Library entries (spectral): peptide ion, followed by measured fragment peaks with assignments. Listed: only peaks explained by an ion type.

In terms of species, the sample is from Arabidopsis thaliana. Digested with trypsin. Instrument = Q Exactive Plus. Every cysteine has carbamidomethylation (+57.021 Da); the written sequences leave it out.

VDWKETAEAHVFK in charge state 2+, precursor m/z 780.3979
110.071	28	imm. H
129.103	65	y1-H2O
130.086	5	y1-NH3
147.112	17	y1
159.092	100	imm. W
215.101	9	b2
276.169	6	y2-H2O
294.183	45	y2
302.112	6	int(DW)
393.247	17	y3
401.183	13	b3
530.308	13	y4
580.304	12	y10++
584.275	17	b10++
601.349	15	y5
633.811	5	b11++
640.302	5	b5-H2O
658.323	14	b5
673.350	19	y11++
730.386	9	y6
730.855	5	y12++
801.427	14	y7
902.466	36	y8
1013.495	10	y9-H2O
1030.479	12	b9
1031.517	61	y9
1159.615	14	y10
1167.559	7	b10
1266.621	9	b11
Est. probability: 0.99

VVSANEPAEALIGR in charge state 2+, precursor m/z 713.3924
171.150	50	a2
175.119	53	y1
199.143	32	b2
232.142	19	y2
268.166	16	b3-H2O
272.126	11	int(AEA)
286.175	11	b3
339.203	19	b4-H2O
605.801	15	y12-NH3++
826.482	100	y8
955.536	14	y9
1069.549	21	y10
1210.590	17	y12-NH3
1227.633	28	y12
Est. probability: 0.99